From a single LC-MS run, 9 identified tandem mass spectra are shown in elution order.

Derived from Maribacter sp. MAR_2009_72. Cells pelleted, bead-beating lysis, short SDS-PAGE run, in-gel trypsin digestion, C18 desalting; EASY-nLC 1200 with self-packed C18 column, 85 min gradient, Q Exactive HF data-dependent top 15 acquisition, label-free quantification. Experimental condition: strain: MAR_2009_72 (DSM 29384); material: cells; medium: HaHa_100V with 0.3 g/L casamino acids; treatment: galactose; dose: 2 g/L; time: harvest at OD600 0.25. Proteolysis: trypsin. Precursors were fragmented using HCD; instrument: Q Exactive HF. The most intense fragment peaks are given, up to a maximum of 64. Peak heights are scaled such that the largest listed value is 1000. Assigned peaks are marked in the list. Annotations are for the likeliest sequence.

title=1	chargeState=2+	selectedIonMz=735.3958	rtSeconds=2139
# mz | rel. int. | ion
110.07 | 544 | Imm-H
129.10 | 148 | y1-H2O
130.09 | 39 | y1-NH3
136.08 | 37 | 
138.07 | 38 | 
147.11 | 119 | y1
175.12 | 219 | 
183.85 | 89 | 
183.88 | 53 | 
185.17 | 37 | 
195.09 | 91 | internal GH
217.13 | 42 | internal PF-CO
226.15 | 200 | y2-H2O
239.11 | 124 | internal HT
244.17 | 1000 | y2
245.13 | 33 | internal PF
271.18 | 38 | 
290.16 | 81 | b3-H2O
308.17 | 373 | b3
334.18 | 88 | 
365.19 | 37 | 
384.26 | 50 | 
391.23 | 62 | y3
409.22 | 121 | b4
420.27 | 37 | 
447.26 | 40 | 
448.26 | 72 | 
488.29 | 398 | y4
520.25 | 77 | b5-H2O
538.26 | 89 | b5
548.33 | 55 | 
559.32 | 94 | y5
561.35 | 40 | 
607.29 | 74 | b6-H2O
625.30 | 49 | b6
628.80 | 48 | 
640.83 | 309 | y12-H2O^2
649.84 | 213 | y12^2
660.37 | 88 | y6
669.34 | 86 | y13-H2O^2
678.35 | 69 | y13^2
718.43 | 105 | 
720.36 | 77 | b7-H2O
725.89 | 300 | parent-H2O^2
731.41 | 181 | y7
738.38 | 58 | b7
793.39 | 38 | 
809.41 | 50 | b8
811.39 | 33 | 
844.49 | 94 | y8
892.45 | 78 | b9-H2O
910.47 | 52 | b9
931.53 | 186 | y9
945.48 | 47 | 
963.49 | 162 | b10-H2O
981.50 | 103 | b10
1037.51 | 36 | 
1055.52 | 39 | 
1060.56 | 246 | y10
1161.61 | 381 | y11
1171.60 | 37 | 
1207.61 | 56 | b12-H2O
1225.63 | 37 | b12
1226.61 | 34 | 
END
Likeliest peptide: LGHTESIATAPFPK at M+1
Estimated confidence: very high, 99%
Bond coverage: 13 of 13
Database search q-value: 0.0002
Neutral mass: 1468.777 Da (M+1 peak)

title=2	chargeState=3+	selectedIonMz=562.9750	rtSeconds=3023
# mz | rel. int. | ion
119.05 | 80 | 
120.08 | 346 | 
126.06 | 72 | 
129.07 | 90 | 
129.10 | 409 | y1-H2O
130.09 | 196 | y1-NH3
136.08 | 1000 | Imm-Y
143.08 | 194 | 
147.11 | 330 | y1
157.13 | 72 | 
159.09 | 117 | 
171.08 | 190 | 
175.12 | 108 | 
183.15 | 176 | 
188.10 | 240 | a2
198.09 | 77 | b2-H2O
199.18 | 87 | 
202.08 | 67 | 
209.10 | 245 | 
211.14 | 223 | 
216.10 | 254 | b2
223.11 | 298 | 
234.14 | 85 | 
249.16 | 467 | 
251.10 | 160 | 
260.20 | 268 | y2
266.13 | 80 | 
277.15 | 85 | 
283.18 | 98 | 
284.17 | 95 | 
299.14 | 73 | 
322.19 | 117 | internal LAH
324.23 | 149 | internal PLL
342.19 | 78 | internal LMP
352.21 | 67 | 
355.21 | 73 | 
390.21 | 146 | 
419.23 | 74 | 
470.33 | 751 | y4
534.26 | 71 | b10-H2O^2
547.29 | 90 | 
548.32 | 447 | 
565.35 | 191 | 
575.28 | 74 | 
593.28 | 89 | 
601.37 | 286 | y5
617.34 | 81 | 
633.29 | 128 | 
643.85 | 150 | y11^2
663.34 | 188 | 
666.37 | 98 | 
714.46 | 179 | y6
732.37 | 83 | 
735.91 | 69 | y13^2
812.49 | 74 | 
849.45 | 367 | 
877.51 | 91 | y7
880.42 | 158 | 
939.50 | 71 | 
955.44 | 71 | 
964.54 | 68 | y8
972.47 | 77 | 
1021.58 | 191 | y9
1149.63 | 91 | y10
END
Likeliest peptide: NTLAHQGSYLMPLLK at M+1
Estimated confidence: very high, 99%
Bond coverage: 11 of 14
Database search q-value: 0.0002
Neutral mass: 1685.903 Da (M+1 peak)

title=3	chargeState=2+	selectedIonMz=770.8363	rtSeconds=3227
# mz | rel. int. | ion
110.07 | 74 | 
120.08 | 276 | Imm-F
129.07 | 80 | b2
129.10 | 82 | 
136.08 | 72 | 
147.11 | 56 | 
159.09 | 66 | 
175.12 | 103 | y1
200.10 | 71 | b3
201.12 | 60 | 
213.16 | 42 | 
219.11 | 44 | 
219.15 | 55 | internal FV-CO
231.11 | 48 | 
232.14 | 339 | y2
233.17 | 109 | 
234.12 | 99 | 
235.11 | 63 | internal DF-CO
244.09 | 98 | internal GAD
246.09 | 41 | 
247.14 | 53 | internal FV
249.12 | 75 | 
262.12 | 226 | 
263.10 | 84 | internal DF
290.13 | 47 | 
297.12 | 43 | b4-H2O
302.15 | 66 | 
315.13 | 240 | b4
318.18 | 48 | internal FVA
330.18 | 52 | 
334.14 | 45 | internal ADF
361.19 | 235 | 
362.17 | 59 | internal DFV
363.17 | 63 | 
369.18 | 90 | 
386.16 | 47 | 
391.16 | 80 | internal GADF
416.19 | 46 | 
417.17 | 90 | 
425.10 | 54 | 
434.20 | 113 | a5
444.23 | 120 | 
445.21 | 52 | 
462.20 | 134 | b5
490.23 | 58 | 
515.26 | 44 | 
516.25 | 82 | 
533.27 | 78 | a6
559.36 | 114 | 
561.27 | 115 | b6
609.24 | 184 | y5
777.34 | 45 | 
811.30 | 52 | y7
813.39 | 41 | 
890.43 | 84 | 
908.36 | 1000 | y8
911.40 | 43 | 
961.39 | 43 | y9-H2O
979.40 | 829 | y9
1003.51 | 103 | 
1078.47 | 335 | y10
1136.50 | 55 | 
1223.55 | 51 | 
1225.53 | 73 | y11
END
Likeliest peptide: AGADFVAPSDMMDGR at M+1
Estimated confidence: very high, 99%
Bond coverage: 10 of 14
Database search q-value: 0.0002
Neutral mass: 1539.658 Da (M+1 peak)

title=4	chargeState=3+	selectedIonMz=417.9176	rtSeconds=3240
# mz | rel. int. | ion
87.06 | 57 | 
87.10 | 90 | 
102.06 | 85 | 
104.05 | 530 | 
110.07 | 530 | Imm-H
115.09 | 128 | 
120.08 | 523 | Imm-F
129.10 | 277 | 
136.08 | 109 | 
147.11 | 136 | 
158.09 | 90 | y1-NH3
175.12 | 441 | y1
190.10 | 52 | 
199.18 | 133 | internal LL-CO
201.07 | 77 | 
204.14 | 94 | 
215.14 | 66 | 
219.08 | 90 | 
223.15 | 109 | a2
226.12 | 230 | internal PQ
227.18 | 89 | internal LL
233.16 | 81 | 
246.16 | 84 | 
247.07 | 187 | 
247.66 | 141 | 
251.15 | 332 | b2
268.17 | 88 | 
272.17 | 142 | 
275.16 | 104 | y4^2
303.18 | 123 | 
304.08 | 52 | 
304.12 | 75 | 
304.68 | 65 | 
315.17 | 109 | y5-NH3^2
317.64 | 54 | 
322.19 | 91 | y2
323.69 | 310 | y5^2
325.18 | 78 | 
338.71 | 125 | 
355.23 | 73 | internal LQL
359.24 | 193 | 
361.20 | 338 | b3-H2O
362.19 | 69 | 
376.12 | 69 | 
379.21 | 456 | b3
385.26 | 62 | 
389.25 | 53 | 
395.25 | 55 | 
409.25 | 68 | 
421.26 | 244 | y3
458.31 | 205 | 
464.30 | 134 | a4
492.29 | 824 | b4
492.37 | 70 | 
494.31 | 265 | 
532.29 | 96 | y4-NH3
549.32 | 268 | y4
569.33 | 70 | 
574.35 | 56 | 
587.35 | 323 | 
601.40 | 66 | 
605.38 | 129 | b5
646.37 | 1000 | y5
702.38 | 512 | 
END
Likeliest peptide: HLQLLPQVFR at M+1
Estimated confidence: very high, 99%
Bond coverage: 8 of 9
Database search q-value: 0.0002
Neutral mass: 1250.731 Da (M+1 peak)

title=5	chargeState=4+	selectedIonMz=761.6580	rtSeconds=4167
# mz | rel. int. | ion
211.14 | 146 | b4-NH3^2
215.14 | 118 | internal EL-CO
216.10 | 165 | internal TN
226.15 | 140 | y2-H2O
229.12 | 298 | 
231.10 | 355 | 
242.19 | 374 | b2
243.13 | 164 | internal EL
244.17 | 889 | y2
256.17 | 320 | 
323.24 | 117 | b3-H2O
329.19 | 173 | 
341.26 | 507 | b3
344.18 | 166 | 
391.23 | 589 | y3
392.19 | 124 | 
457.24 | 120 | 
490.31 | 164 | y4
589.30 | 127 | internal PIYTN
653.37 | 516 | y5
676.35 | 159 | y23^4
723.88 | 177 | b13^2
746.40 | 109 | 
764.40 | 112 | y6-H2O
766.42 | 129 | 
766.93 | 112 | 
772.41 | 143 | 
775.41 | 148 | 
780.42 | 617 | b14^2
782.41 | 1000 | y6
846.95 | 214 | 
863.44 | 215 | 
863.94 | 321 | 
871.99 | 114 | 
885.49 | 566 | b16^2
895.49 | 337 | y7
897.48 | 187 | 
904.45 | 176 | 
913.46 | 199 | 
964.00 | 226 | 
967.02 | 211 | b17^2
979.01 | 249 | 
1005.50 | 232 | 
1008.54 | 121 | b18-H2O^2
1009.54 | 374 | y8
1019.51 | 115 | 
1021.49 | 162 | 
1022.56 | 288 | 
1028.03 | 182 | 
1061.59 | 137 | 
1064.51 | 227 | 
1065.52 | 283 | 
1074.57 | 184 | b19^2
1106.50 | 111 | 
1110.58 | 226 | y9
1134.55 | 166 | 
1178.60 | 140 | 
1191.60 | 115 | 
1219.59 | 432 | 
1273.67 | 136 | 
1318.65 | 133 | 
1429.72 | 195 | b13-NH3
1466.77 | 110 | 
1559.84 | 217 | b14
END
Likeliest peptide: IKVPSNWELQGHGIPIYTNIEYVFPK at M+1
Estimated confidence: very high, 99%
Bond coverage: 13 of 25
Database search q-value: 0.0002
Neutral mass: 3042.603 Da (M+1 peak)

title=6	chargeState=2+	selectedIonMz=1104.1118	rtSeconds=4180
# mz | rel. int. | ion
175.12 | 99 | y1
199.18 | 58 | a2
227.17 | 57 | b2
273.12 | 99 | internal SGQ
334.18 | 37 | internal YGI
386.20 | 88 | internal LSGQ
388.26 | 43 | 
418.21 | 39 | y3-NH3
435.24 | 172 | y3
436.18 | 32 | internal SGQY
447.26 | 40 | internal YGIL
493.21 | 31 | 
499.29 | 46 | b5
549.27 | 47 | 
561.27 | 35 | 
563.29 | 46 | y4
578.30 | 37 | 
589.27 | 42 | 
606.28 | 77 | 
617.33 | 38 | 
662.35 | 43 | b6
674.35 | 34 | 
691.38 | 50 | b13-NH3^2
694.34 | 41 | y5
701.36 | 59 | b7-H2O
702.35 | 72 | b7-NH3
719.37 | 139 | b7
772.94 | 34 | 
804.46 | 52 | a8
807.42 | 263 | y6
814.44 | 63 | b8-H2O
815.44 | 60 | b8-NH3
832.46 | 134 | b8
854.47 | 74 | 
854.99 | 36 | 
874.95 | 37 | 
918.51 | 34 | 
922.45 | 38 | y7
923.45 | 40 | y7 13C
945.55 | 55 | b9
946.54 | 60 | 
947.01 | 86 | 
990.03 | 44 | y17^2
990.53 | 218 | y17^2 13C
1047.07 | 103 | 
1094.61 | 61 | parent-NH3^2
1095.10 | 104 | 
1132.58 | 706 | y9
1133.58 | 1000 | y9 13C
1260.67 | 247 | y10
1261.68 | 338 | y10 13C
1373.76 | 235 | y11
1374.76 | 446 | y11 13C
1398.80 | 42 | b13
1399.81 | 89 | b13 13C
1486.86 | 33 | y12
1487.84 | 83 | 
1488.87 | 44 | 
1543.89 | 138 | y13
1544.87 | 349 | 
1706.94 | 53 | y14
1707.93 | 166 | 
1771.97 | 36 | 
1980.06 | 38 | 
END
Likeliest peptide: ILSGQYGILKPLDLMQPYR at M+2
Estimated confidence: very high, 99%
Bond coverage: 13 of 18
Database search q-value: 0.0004
Neutral mass: 2206.209 Da (M+2 peak)

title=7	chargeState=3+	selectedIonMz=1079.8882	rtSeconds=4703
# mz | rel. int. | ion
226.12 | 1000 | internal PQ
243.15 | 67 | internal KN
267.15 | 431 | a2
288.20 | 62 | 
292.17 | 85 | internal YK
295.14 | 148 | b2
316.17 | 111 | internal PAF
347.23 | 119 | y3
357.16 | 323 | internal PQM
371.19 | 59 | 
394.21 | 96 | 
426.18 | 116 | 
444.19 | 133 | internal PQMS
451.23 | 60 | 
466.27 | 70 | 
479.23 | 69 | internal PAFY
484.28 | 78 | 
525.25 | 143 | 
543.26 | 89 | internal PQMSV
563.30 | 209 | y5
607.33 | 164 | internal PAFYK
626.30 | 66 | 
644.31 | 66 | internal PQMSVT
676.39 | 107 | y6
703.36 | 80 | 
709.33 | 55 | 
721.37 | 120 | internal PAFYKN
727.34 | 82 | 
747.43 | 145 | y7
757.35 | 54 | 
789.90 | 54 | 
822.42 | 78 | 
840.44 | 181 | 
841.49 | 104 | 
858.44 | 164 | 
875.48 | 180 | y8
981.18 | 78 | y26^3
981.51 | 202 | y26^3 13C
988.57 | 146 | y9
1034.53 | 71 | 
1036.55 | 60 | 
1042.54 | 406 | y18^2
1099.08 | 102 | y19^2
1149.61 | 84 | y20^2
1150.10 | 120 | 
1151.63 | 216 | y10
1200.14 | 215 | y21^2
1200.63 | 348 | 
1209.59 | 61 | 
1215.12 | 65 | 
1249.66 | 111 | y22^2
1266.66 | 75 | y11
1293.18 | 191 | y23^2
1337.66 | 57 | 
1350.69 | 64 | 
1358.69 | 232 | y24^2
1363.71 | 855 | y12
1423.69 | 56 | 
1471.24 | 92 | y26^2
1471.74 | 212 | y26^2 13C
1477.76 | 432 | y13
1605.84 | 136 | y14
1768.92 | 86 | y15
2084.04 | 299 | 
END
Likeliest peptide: FFPQMSVTTLPAFYKNPDYIQALSESIK at M+2
Estimated confidence: very high, 98%
Bond coverage: 20 of 27
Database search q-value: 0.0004
Neutral mass: 3236.643 Da (M+2 peak)

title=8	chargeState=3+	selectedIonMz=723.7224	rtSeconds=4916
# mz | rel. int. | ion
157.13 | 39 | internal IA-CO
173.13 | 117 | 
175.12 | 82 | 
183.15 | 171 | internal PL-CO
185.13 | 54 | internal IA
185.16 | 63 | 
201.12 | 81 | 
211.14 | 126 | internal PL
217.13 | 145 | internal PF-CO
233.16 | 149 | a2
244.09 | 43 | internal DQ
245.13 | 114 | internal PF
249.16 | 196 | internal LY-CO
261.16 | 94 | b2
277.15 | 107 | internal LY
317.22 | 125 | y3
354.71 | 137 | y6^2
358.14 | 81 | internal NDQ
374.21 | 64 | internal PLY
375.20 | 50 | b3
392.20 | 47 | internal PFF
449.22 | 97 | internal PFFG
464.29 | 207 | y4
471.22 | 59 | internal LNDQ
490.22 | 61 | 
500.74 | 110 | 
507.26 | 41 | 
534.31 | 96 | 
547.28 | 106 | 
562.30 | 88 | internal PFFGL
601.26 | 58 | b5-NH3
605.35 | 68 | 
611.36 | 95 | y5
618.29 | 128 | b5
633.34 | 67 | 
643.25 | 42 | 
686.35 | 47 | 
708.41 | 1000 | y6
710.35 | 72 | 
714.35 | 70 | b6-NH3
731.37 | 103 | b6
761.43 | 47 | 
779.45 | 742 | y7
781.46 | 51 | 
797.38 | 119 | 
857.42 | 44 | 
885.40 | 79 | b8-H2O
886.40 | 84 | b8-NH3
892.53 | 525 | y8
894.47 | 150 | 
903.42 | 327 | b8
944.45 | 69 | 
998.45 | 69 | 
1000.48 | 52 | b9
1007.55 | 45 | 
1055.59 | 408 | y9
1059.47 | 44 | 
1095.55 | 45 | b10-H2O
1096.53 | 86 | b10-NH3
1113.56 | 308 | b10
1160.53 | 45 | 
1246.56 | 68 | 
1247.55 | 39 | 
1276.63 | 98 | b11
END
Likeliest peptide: FLNDQIGDPLYIAPFFGLK at M+1
Estimated confidence: very high, 99%
Bond coverage: 13 of 18
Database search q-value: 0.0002
Neutral mass: 2168.145 Da (M+1 peak)

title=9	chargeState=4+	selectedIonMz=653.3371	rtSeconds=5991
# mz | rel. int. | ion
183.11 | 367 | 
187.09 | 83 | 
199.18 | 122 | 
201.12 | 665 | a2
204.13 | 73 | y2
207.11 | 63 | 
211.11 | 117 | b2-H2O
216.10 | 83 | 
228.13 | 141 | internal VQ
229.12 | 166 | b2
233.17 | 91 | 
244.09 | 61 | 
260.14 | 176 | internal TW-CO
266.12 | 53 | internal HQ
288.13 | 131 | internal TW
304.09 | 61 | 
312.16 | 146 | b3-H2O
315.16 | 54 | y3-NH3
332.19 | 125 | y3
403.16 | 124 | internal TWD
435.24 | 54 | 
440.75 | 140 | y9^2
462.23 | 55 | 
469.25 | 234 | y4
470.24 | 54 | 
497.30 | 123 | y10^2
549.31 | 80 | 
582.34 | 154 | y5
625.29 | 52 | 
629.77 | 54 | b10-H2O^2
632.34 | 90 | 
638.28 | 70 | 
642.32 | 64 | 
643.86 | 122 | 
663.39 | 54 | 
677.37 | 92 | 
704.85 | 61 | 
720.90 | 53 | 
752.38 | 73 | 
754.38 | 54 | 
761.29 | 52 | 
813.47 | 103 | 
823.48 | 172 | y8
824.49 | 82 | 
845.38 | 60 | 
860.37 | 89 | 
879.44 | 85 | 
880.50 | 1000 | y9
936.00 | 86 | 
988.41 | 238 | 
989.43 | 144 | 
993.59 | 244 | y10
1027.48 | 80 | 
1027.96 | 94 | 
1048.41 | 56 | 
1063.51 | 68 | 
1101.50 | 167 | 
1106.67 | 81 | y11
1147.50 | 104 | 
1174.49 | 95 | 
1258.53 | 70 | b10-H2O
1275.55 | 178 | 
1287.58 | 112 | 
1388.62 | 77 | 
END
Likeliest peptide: EVTWDMVHYDVQLIGGIALHQGK at M+1
Estimated confidence: high, 90%
Bond coverage: 9 of 22
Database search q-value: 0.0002
Neutral mass: 2609.319 Da (M+1 peak)